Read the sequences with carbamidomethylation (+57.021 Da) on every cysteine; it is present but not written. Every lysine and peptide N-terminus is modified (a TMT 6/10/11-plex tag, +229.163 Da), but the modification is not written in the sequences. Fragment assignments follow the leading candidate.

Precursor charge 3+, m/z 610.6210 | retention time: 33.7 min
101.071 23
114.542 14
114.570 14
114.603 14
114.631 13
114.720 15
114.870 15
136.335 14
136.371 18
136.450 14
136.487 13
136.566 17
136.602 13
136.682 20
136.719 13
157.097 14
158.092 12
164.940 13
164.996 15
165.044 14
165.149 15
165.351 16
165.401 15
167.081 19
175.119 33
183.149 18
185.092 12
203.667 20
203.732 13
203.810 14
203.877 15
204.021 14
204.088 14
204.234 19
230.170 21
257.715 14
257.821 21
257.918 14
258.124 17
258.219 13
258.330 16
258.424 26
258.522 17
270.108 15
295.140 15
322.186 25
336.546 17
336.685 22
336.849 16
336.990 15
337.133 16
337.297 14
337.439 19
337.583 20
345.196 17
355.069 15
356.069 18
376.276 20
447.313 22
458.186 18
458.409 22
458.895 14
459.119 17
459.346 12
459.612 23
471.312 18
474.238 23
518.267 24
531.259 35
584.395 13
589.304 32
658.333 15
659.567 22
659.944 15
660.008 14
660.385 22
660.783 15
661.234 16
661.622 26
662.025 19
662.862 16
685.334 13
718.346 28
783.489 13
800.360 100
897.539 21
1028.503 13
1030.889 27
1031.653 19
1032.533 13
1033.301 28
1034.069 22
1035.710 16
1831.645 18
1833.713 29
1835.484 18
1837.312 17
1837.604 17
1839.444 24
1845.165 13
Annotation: 101.071 (immonium Q); 158.092 (y1-NH3); 175.119 (y1); 230.170 (tag ion); 345.196 (b1); 474.238 (b2); 518.267 (y5); 531.259 (b3); 589.304 (y6); 685.334 (b5); 718.346 (y7); 800.360 (b6)
Call: DEGPGDPSQEAGTQGR 0.99
Modifications: only the fixed ones
Elemental formula: C70[13C]4H117N22[15N]O31
Calculated monoisotopic mass: 1828.8390 Da
Matched intensity: 19%
Bonds covered: 9 of 15
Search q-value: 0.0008
Neutral mass: 1828.841 Da

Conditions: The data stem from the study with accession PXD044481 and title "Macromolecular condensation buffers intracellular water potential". Source organism: Mus musculus. Sample details: material: primary lung fibroblasts; tmt channels: control, hypoosmotic, hyperosmotic, low temperature, high temperature (duplicates) mixed in one run. enzyme=trypsin. Instrument = Q Exactive; fragmentation = HCD.